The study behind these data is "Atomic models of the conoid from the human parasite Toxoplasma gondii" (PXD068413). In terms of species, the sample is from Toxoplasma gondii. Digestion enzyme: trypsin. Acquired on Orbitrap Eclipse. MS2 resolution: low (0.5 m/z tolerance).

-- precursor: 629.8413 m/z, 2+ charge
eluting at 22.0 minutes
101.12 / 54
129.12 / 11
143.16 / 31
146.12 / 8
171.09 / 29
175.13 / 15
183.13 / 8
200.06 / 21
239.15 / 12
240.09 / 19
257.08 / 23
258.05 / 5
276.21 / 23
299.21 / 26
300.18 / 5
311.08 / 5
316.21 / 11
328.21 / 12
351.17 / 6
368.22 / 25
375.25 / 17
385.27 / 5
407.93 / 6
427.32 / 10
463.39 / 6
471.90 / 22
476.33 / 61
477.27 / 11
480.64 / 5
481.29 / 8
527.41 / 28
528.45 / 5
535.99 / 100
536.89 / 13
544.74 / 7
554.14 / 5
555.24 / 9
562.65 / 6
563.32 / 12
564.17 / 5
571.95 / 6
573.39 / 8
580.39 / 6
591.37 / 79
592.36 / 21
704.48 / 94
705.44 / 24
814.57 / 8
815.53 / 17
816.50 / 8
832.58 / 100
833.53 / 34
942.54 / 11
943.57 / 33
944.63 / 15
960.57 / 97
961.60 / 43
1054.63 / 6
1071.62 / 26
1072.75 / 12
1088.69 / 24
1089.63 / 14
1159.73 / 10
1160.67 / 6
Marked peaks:
  175.13 y(1)
  276.21 y(2)
  375.25 y(3)
  476.33 y(4)
  591.37 y(5)
  704.48 y(6)
  832.58 y(7)
  960.57 y(8)
  1088.69 y(9)
  1159.73 y(10)
  580.39 y(10)²⁺
  171.09 b(2)
  299.21 b(3)
  427.32 b(4)
  555.24 b(5)
  573.39 y(5)-H2O
  814.57 y(7)-H2O
  815.53 y(7)-NH3
  407.93 y(7)-H2O²⁺
  942.54 y(8)-H2O
  943.57 y(8)-NH3
  471.90 y(8)-H2O²⁺
  1071.62 y(9)-NH3
  535.99 y(9)-H2O²⁺
  143.16 a(2)
  477.27 y(4) iso1
  592.36 y(5) iso1
  705.44 y(6) iso1
  816.50 y(7)-NH3 iso1
  833.53 y(7) iso1
  944.63 y(8)-NH3 iso1
  961.60 y(8) iso1
  1072.75 y(9)-NH3 iso1
  1089.63 y(9) iso1
  1160.67 y(10) iso1
Best hit: VAQQQLDTVTR
P(correct): 0.99
Mods: none
Chemical formula: C52H91N17O19
Mass error: +0.3 ppm
Bonds covered: 10 of 10
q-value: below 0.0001